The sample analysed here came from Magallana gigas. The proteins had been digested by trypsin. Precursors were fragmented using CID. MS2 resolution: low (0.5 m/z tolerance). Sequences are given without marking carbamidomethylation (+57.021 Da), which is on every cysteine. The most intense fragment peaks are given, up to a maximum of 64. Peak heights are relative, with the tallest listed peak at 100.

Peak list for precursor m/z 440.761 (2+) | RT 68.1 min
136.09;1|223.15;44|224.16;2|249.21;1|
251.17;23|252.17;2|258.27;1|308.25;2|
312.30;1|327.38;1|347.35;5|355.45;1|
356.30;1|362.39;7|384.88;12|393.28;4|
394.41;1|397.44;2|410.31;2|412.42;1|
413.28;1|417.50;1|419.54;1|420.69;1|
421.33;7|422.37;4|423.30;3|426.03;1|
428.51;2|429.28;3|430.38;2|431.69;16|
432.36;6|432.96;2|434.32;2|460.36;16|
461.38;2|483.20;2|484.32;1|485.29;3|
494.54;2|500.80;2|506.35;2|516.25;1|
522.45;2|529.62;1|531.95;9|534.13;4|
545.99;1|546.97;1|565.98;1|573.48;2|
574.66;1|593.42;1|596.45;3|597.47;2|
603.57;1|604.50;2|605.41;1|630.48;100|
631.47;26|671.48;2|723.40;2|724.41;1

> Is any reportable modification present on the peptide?
No reportable modification.

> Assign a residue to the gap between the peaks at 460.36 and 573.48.
The gap is 113.12, which matches leucine or isoleucine (L/I), residue mass 113.08.

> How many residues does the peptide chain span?
It has 8 residues.

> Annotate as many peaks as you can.
630.48  y6+
223.15  a2+
631.47  y6+ M+1
251.17  b2+
431.69  p-H2O++
460.36  y4+
421.33  b4+
347.35  y3+
393.28  a4+
308.25  b3+
461.38  y4+ M+1
573.48  y5+
397.44  y7++

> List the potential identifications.
SYGIISIK - 0.99

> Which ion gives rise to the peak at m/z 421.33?
Ion: b4+. m/z: 421.33. Corresponds to the first 4 residues (SYGI), charge 1+.

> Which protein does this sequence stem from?
SH3 domain-containing protein (A0A8W8IW86), residues 641 to 648; it is shared, with other genes numbering 2.

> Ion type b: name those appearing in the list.
b2, b3 and b4.

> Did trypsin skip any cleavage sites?
None were missed.